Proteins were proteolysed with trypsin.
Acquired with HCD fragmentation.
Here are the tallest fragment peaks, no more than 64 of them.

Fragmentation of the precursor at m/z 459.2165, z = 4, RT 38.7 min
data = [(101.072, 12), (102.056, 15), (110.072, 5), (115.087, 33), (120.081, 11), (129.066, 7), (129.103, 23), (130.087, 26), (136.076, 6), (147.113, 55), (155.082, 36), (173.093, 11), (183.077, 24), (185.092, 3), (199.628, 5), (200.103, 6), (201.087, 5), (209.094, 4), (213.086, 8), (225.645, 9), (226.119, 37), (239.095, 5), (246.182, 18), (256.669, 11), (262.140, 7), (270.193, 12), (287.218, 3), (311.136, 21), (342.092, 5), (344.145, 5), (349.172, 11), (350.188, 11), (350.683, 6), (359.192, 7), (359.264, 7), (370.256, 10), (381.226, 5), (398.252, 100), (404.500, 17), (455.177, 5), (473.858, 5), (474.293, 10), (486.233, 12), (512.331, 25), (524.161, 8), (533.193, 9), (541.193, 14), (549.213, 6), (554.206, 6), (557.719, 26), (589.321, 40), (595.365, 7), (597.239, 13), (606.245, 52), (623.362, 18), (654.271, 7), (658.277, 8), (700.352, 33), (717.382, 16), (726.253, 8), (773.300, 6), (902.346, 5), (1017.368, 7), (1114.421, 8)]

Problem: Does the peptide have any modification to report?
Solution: Nope.

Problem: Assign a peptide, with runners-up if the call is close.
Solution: RIQPQPPDEDGDHSDK
Estimated confidence: 0.99

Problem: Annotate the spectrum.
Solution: 101.07: immonium Q; 102.06: immonium E; 110.07: immonium H; 129.10: y1-H2O; 130.09: y1-NH3; 147.11: y1; 185.09: internal PD-CO; 199.63: b3²⁺; 213.09: internal PD; 226.12: internal QP; 262.14: y2; 270.19: b2; 349.17: y3; 370.26: a3; 381.23: b3-NH3; 398.25: b3; 404.50: y11³⁺; 486.23: y4; 549.21: y10-NH3²⁺; 554.21: internal PPDED; 557.72: y10²⁺; 595.37: a5; 597.24: y11-H2O²⁺; 606.25: y11²⁺; 623.36: b5; 658.28: y6; 773.30: y7; 902.35: y8; 1017.37: y9; 1114.42: y10

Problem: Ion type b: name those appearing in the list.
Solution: b2, b3 and b5.

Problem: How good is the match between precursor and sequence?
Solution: Calculated m/z: 459.2145; error: +4.3 ppm.

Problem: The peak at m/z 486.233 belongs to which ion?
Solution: m/z: 486.233 | Ion: y4 | Description: the last 4 residues (HSDK), charge 1+

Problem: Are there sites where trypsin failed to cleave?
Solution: Yes: after R1 (1 in all).